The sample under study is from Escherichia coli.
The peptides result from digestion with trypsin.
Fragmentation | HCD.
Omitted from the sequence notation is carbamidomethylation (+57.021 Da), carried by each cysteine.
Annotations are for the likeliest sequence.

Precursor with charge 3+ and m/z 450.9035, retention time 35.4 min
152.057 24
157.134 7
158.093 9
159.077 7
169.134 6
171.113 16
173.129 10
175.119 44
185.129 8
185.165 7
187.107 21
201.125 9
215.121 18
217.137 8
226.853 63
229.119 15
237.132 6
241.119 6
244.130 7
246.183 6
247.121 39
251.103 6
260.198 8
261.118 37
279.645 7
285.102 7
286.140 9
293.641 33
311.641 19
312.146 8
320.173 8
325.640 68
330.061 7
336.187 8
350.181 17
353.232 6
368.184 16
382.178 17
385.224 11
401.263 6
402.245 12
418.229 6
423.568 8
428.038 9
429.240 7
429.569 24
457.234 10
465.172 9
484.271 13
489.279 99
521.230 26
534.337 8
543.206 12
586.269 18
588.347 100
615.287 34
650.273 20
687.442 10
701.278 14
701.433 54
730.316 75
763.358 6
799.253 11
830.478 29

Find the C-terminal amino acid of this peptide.
It is arginine (R).

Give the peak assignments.
588.347 = y5, 489.279 = y4, 325.640 = b5 2+, 701.433 = y6, 175.119 = y1, 261.118 = b4 2+, 830.478 = y7, 521.230 = b4, 429.569 = prec-CH4SO 3+, 187.107 = VS internal, 650.273 = b5, 382.178 = b6 2+, 484.271 = y8 2+, 402.245 = y3, 385.224 = y3-NH3, 457.234 = b4-CH4SO, 158.093 = y1-NH3, 320.173 = b3-CH4SO, 285.102 = b2, 763.358 = b6

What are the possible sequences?
HM(ox)VHELVSNLR
ID confidence: 0.99

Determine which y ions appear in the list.
y1, y3, y4, y5, y6, y7 and y8.

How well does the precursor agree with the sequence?
m/z calculated: 450.9031. Resulting error: +0.9 ppm.